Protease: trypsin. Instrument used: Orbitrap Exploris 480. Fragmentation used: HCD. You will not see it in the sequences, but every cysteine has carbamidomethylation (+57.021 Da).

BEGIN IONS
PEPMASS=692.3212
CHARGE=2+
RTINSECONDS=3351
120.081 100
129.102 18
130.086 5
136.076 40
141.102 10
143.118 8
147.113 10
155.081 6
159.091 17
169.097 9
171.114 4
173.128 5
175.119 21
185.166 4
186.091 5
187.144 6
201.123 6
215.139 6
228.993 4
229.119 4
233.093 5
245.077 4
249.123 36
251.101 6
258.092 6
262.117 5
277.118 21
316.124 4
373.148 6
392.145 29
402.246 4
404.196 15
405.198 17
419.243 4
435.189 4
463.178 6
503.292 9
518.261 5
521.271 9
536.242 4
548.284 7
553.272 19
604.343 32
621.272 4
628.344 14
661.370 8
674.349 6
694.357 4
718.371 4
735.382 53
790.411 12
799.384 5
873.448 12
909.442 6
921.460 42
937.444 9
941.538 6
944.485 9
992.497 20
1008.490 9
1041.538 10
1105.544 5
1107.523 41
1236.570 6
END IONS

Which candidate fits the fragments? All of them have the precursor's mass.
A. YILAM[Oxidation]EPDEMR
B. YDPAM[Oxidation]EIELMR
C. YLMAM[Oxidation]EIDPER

YDPAM[Oxidation]EIELMR, candidate B. The matched b and y ions number 1 for A, 9 for B and 1 for C.

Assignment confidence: highly likely, 90%
Ions assigned: 136.076 is immonium Y, 175.119 is y1, 553.272 is y9++, 790.411 is y6, 873.448 is y7-CH4SO, 1041.538 is y9-CH4SO, 944.485 is y8-CH4SO, 937.444 is y7, 1008.490 is y8, 521.271 is y9-CH4SO++, 661.370 is y5, 548.284 is y4, 251.101 is a2, 1105.544 is y9, 419.243 is y3